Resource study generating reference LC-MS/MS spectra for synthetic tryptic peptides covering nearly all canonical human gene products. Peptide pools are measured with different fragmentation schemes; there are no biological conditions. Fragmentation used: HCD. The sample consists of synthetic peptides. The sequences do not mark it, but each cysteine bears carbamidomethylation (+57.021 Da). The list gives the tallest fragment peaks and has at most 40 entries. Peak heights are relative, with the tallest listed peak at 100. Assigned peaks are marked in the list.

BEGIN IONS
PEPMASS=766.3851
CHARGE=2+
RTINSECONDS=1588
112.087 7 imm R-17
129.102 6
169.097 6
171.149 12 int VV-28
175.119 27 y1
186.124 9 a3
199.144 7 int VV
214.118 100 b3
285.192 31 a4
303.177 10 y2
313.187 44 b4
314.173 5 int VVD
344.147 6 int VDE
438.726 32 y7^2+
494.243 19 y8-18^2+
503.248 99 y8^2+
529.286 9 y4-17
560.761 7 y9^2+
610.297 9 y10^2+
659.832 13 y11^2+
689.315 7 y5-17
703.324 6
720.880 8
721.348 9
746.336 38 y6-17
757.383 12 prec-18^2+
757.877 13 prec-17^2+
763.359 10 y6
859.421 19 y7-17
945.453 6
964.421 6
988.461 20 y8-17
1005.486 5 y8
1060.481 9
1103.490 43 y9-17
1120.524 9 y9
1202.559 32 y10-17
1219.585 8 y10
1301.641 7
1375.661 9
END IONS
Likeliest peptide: GGVVVDELGCSRQR
How sure: 0.99
Mods: only the fixed ones | Molecular formula: C61H106N22O22S | Precursor error: -1.1 ppm | Backbone bonds with an ion: 8 of 13